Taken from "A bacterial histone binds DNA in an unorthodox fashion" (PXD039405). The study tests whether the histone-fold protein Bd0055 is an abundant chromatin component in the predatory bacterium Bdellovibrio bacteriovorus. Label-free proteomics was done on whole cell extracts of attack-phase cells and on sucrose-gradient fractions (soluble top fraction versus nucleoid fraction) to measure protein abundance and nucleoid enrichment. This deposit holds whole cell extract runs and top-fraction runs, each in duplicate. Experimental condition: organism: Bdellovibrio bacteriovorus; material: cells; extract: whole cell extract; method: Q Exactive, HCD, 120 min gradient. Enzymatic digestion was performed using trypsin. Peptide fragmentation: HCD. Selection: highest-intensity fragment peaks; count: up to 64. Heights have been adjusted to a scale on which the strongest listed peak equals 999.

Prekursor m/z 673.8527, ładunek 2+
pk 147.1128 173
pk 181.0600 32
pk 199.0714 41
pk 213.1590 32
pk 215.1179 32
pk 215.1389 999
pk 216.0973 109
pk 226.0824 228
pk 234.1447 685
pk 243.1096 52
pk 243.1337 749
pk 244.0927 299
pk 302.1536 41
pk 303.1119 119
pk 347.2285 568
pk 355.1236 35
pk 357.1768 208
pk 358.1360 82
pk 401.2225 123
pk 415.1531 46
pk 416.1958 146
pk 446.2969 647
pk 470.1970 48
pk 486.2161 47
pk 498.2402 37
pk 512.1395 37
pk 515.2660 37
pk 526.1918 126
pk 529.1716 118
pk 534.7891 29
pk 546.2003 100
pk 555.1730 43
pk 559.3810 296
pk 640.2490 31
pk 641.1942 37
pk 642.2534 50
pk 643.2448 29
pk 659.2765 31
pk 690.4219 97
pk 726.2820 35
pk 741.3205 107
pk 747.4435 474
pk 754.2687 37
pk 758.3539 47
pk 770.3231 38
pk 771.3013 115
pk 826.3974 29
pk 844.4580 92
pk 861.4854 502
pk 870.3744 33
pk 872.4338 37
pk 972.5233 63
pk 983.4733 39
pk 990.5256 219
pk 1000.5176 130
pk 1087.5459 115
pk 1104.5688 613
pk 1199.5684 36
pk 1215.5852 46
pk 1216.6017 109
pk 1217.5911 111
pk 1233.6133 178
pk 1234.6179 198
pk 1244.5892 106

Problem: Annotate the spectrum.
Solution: 147.11 (y1); 234.14 (y2); 347.23 (y3); 446.30 (y4); 559.38 (y5); 690.42 (y6); 747.44 (y7); 861.49 (y8); 990.53 (y9); 1104.57 (y10); 1233.61 (y11); 243.13 (b2); 357.18 (b3); 486.22 (b4); 844.46 (y8-NH3); 972.52 (y9-H2O); 1087.55 (y10-NH3); 771.30 (b7-NH3); 215.14 (a2); 213.16 (internal-IV); 216.10 (internal-EN-CO); 226.08 (internal-EN-H2O); 244.09 (internal-EN); 302.15 (internal-GMI); 303.11 (internal-NGM); 358.14 (internal-NEN); 401.22 (internal-GMIV); 416.20 (internal-NGMI); 1234.62 (y11 M+1)

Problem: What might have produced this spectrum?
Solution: {"IENENGMIVLSK": 0.99}

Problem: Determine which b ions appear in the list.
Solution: b2, b3 and b4.

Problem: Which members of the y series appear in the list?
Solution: y1, y2, y3, y4, y5, y6, y7, y8, y9, y10 and y11.

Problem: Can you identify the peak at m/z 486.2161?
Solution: m/z: 486.2161 | Ion: b4 | Description: the first 4 residues (IENE), charge 1+